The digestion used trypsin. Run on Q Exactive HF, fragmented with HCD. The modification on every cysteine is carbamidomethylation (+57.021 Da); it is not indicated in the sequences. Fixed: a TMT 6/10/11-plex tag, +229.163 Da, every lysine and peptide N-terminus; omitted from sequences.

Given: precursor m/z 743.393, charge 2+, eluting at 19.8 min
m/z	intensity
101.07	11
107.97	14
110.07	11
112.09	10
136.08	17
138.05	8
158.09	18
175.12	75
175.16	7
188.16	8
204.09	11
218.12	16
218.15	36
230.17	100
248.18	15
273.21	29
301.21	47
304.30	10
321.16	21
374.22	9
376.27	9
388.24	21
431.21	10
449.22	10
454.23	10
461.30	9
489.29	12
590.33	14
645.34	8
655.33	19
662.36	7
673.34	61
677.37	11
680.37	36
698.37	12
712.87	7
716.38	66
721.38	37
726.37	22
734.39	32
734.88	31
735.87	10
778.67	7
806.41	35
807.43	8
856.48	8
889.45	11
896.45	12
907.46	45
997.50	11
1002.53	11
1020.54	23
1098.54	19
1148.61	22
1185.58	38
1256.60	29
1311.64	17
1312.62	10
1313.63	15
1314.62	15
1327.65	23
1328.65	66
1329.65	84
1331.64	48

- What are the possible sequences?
    ASTTSETIQYR - very high

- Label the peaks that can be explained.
  101.07 imm Q | 112.09 imm R-NH3 | 136.08 imm Y | 158.09 y1-NH3 | 175.12 y1 | 230.17 intact tag | 273.21 a1 | 301.21 b1 | 321.16 y2-NH3 | 388.24 b2 | 449.22 y3-NH3 | 461.30 a3 | 489.29 b3 | 590.33 b4 | 662.36 y5-H2O | 677.37 b5 | 680.37 y5 | 734.39 precursor-H2O^2+ | 734.88 precursor-NH3^2+ | 806.41 b6 | 889.45 b7-H2O | 896.45 y7 | 907.46 b7 | 997.50 y8 | 1002.53 b8-H2O | 1020.54 b8 | 1098.54 y9 | 1148.61 b9 | 1185.58 y10

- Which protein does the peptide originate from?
  Corticotropin-releasing factor receptor 1 (Crhr1, P35353), residues 300 to 310 (shared; other genes: 1).

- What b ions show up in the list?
  b1, b2, b3, b4, b5, b6, b7, b8 and b9.

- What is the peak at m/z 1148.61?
  That peak, m/z 1148.61, is b9: the first 9 residues (ASTTSETIQ), charge 1+.

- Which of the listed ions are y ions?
  y1, y5, y7, y8, y9 and y10.